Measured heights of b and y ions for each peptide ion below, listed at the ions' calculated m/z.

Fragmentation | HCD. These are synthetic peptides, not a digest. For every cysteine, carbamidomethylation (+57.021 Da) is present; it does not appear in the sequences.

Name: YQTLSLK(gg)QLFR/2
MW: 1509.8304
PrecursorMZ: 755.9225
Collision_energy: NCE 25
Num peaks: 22
175.119 15 y1
292.129 63 b2
322.187 23 y2
393.177 33 b3
435.271 10 y3
503.296 6 y7²⁺
506.261 8 b4
559.838 5 y8²⁺
563.330 29 y4
593.293 5 b5
610.362 34 y9²⁺
674.391 13 y10²⁺
706.377 3 b6
805.468 37 y5
918.552 25 y6
948.515 11 b7
1005.584 100 y7
1076.573 4 b8
1118.668 40 y8
1189.658 12 b9
1219.716 99 y9
1336.726 12 b10

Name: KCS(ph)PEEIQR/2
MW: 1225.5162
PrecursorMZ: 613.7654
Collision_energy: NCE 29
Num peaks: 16
175.119 11 y1
289.133 23 b2
303.178 4 y2
386.203 4 y6²⁺
416.262 11 y3
456.131 10 b3
545.304 10 y4
549.718 8 y8²⁺
674.347 3 y5
682.227 3 b5
771.400 100 y6
811.269 5 b6
924.353 3 b7
938.398 12 y7
1052.412 5 b8
1098.429 11 y8

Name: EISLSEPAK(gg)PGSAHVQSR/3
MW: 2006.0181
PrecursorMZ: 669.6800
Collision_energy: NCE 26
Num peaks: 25
175.119 1 y1
243.134 8 b2
262.151 1 y2
330.166 6 b3
390.210 2 y3
443.250 2 b4
469.744 14 y9²⁺
489.278 2 y4
530.282 2 b5
590.813 7 y10²⁺
626.337 6 y5
659.325 1 b6
674.858 100 y12²⁺
697.374 1 y6
739.379 12 y13²⁺
782.895 42 y14²⁺
809.415 1 b15²⁺
827.415 4 b8
839.437 10 y15²⁺
841.427 1 y8
882.953 35 y16²⁺
938.480 38 y9
939.495 12 y17²⁺
1069.552 1 b9
1348.708 2 y12

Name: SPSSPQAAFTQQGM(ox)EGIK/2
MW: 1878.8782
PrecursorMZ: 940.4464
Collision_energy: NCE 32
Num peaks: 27
147.113 23 y1
185.092 73 b2
260.197 5 y2
272.124 38 b3
317.218 26 y3
359.156 45 b4
446.261 19 y4
456.209 5 b5
584.267 15 b6
593.296 8 y5
650.318 45 y6
655.305 20 b7
726.342 19 b8
761.372 100 y14²⁺
778.376 29 y7
804.888 11 y15²⁺
873.410 7 b9
906.435 23 y8
974.458 6 b10
1007.483 73 y9
1154.551 85 y10
1225.588 67 y11
1296.625 70 y12
1424.684 17 y13
1521.737 66 y14
1608.769 8 y15
1695.801 13 y16

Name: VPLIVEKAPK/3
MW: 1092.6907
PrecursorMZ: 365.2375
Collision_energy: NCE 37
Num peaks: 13
147.113 24 y1
197.128 6 b2
244.166 100 y2
310.213 4 b3
315.203 40 y3
336.208 3 y6²⁺
392.750 3 y7²⁺
423.297 7 b4
443.298 17 y4
572.340 16 y5
671.409 25 y6
784.493 9 y7
897.577 3 y8

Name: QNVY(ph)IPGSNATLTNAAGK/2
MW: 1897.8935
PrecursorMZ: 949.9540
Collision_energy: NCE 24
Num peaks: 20
204.134 2 y2
243.109 5 b2
275.171 2 y3
342.177 6 b3
346.208 2 y4
460.251 2 y5
561.299 5 y6
585.207 9 b4
601.312 7 y13²⁺
657.854 3 y14²⁺
674.383 3 y7
698.291 27 b5
775.431 3 y8
846.468 2 y9
960.511 3 y10
1104.564 4 y12
1201.617 100 y13
1314.701 8 y14
1557.731 6 y15
1656.799 2 y16

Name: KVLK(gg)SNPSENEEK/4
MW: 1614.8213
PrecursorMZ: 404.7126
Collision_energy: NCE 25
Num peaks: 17
147.113 13 y1
228.171 11 b2
276.155 26 y2
292.200 5 b4²⁺
335.716 3 b5²⁺
341.255 35 b3
392.737 31 b6²⁺
405.198 42 y3
416.688 45 y7²⁺
441.264 5 b7²⁺
519.241 48 y4
583.393 8 b4
648.284 100 y5
670.425 9 b5
735.316 29 y6
784.468 16 b6
832.368 10 y7

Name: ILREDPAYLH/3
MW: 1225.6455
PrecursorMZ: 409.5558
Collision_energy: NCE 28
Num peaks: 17
156.077 100 y1
227.175 3 b2
269.161 22 y2
300.661 27 y5²⁺
314.177 20 b5²⁺
362.703 9 b6²⁺
383.277 3 b3
432.224 33 y3
500.746 25 y8²⁺
503.261 24 y4
512.319 4 b4
557.288 79 y9²⁺
600.314 26 y5
627.346 60 b5
724.399 9 b6
795.436 6 b7
958.499 26 b8

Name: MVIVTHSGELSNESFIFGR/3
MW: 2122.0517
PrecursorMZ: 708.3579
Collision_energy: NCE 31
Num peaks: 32
175.119 17 y1
231.116 86 b2
232.140 24 y2
344.200 19 b3
379.209 69 y3
477.739 5 b9²⁺
492.293 95 y4
534.281 3 b10²⁺
544.316 3 b5
639.361 78 y5
681.375 3 b6
699.340 9 b13²⁺
726.393 100 y6
768.407 5 b7
790.379 21 y14²⁺
825.429 7 b8
840.902 22 y15²⁺
855.436 28 y7
890.437 17 y16²⁺
946.979 34 y17²⁺
954.471 43 b9
969.479 31 y8
996.513 5 y18²⁺
1056.511 33 y9
1067.555 21 b10
1154.587 10 b11
1169.595 10 y10
1268.630 9 b12
1298.638 5 y11
1355.659 16 y12
1442.691 26 y13
1484.705 5 b14

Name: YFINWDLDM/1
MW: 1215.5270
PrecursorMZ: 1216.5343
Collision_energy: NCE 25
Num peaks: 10
311.139 67 b2
424.223 26 b3
538.266 62 b4
679.276 36 y5
724.345 70 b5
793.319 29 y6
839.372 100 b6
906.403 22 y7
952.456 31 b7
1067.483 61 b8

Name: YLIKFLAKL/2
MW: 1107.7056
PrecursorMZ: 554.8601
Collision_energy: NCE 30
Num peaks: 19
132.102 11 y1
260.197 32 y2
277.155 100 b2
331.234 13 y3
360.244 6 y6²⁺
390.239 12 b3
416.786 30 y7²⁺
444.318 10 y4
473.328 25 y8²⁺
489.313 14 b8²⁺
518.334 4 b4
591.386 34 y5
665.402 13 b5
719.481 68 y6
778.486 28 b6
832.565 100 y7
849.523 67 b7
945.650 13 y8
977.618 5 b8

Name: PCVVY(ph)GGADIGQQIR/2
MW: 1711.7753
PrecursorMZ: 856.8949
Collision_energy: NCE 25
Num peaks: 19
175.119 19 y1
258.091 63 b2
357.159 88 b3
416.262 6 y3
456.228 44 b4
601.342 48 y5
699.257 43 b5
714.426 47 y6
756.279 8 b6
808.369 19 y14²⁺
829.453 22 y7
900.490 16 y8
957.511 22 y9
999.364 23 b9
1014.533 88 y10
1112.448 15 b10
1257.562 100 y11
1356.631 91 y12
1455.699 38 y13